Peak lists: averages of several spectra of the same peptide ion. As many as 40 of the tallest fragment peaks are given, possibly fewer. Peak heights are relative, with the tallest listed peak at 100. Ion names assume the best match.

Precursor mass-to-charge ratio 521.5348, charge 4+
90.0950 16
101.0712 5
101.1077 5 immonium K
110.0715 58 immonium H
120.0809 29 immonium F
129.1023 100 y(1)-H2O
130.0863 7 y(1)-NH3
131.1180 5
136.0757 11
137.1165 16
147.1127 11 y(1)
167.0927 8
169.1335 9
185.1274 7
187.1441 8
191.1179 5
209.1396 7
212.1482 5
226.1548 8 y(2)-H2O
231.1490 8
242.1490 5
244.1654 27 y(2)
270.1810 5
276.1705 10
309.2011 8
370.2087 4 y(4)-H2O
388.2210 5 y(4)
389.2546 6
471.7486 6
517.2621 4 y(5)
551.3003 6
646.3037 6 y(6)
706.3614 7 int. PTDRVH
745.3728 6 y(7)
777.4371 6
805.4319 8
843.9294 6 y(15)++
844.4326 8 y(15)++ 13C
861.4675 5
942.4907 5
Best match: FK(+8)LPTDRVHVHVEEGSPK (0.90)
Molecular formula: C87[13C]6H147N25[15N]2O27; Theoretical neutral mass: 2082.1102 Da; Backbone bonds with an ion: 7 of 17; Species: Escherichia coli; Stretches of unproven order: F1-L3, P4-H11, G15-S16

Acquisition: Derived from Escherichia coli. The peptide ions were fragmented by HCD.